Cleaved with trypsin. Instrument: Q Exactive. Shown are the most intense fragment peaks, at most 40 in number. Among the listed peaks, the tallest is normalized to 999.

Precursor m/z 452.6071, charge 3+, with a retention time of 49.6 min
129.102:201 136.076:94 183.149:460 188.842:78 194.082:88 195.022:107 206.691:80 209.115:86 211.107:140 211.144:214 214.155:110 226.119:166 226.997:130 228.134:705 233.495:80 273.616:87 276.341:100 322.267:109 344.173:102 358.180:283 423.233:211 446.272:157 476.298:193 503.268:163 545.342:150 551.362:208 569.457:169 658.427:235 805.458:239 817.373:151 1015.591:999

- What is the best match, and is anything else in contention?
  #1 VQIPIM(ox)LVGNKK [99%]

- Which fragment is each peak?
  129.10 = y1-18, 183.15 = int(IP-28), 211.11 = b2-17, 211.14 = int(IP), 228.13 = b2, 358.18 = int(PIM(ox)), 446.27 = y4, 545.34 = y5, 551.36 = b5, 658.43 = y6, 805.46 = y7, 1015.59 = y9

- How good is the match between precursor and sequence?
  Computed m/z 452.6075, giving -0.9 ppm error.